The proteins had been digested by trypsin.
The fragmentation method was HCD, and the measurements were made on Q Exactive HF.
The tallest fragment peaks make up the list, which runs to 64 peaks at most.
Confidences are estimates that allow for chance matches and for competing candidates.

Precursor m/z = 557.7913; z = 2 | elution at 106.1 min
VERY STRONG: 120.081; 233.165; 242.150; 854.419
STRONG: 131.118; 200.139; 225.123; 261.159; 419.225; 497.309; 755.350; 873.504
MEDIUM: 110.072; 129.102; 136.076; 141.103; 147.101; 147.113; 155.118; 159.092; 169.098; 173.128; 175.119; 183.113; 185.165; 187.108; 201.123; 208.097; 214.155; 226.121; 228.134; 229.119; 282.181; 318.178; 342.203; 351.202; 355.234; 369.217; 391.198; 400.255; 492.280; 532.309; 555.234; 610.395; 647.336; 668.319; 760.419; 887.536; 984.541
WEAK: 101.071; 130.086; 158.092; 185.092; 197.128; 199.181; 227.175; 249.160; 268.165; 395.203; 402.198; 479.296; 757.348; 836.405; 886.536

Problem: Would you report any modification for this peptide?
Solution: Yes, report carbamidomethylation on C6.

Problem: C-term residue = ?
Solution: R = arginine.

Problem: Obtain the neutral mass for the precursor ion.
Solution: 1113.568 Da, found by subtracting 1.00728 from the m/z and multiplying the difference by 2.

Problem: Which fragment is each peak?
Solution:
120.08 imm F
136.08 imm Y
158.09 y1-NH3
175.12 y1
233.17 a2
261.16 b2
395.20 y3
555.23 y4
668.32 y5
755.35 y6
836.41 y7-H2O
854.42 y7

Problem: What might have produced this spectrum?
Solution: FIVSLC[Carbamidomethyl]YGR
P(correct): 99%
Lower-ranked matches: none close
Probable co-eluting peptide: LQLLDLTGNK (2+, m/z 557.83): y1 147.11, b2 242.15, y3 318.18, b3 355.23, y4 419.23, y5 532.31, y6 647.34, y7 760.42, y8 873.50